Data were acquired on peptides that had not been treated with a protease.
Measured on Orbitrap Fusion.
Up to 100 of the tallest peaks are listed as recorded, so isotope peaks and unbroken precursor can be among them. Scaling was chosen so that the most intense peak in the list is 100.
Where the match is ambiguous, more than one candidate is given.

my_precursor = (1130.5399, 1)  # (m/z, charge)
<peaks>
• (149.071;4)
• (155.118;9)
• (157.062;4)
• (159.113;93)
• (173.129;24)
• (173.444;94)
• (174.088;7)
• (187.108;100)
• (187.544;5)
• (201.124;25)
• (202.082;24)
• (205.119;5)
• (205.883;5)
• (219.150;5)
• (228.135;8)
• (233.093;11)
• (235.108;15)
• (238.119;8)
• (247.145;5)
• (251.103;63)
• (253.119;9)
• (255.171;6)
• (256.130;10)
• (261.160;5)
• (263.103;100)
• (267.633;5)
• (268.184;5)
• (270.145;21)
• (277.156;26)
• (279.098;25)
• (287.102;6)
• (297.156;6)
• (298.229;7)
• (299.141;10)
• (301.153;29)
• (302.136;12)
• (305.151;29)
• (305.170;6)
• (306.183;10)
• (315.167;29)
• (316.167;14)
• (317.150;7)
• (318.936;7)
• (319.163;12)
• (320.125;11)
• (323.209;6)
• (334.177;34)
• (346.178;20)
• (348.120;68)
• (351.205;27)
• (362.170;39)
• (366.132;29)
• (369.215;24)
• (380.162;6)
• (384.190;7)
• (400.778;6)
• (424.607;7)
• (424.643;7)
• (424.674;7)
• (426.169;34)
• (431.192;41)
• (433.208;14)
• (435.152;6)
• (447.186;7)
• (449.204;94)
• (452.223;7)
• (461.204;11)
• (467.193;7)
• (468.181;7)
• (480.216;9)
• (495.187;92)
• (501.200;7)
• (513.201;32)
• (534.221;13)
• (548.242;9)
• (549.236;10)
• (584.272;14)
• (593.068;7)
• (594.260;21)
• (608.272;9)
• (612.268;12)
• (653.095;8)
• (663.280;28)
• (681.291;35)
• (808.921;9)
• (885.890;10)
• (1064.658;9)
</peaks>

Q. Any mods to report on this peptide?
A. No.

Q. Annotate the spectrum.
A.
205.119 → y2
319.163 → y3
187.108 → b2
334.177 → b3
449.204 → b4
612.268 → b5
301.153 → y3-H2O
594.260 → b5-H2O
681.291 → b6-H2O
159.113 → a2
306.183 → a3
584.272 → a5
297.156 → internal SIN-H2O
315.167 → internal SIN
348.120 → internal DYS-H2O
362.170 → internal VFD
366.132 → internal DYS
426.169 → internal FDY
513.201 → internal FDYS

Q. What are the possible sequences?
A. SVFDYSINSV
Probability correct: 99%
Lower-ranked matches: none in contention